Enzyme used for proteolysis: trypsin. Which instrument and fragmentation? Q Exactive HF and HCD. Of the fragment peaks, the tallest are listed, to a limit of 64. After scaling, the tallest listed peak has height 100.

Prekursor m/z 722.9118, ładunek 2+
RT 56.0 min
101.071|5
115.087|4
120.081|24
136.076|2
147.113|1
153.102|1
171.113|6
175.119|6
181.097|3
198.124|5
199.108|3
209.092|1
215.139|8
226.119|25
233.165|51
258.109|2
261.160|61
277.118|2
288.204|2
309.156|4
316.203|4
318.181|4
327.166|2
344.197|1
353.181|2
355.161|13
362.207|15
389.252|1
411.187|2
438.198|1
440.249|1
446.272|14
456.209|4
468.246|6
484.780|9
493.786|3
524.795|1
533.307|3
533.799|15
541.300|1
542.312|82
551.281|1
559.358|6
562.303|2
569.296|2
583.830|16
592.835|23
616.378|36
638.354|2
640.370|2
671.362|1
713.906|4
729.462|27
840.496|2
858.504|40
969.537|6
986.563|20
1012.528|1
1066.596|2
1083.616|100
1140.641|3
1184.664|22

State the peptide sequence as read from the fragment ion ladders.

With a charge of 2+, the precursor at m/z 722.9118 amounts to 1443.809 Da as a neutral molecule.

The y ladder begins at 19.018 (water plus a proton) and is read from the C-terminus:
y1 175.119: +156.101 = R
y2 288.204: +113.085 = L/I
y3 389.252: +101.048 = T
y4 446.272: +57.020 = G
y5 559.358: +113.086 = L/I
y6 616.378: +57.020 = G
y7 729.462: +113.084 = L/I
y8 858.504: +129.042 = E
y9 986.563: +128.059 = Q
y10 1083.616: +97.053 = P
y11 1184.664: +101.048 = T
Difference between MH+ and the last y ion: 260.15 = maybe F + L/I; order not shown

b ions in order from the N-terminus, measured from a proton (1.007):
b2 261.160: +260.153 = maybe F + L/I; order not shown
b3 362.207: +101.047 = T

Reading, N- to C-terminus: [260.153]TPQELGLGTLR (unresolved stretches are given as masses). L is written for L/I.

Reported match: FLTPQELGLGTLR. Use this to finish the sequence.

260.153 = FL (calculated 260.152)
Whole peptide: calculated 1443.809 Da, measured 1443.809.

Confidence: 0.99
Labelled peaks: 175.119 y1; 288.204 y2; 389.252 y3; 446.272 y4; 559.358 y5; 616.378 y6; 729.462 y7; 858.504 y8; 986.563 y9; 493.786 y9++; 1083.616 y10; 542.312 y10++; 1184.664 y11; 592.835 y11++; 261.160 b2; 362.207 b3; 840.496 y8-H2O; 969.537 y9-NH3; 484.780 y9-H2O++; 1066.596 y10-NH3; 533.307 y10-H2O++; 533.799 y10-NH3++; 583.830 y11-H2O++; 640.370 y12-H2O++; 344.197 b3-H2O; 233.165 a2; 713.906 parent-H2O++; 171.113 int. LG; 181.097 int. TP-H2O; 198.124 int. PQ-CO; 199.108 int. TP; 215.139 int. LT; 226.119 int. PQ; 258.109 int. QE; 309.156 int. TPQ-H2O; 327.166 int. TPQ; 355.161 int. PQE; 440.249 int. LTPQ; 456.209 int. TPQE; 468.246 int. PQEL; 638.354 int. PQELGL; 101.071 imm(Q); 120.081 imm(F)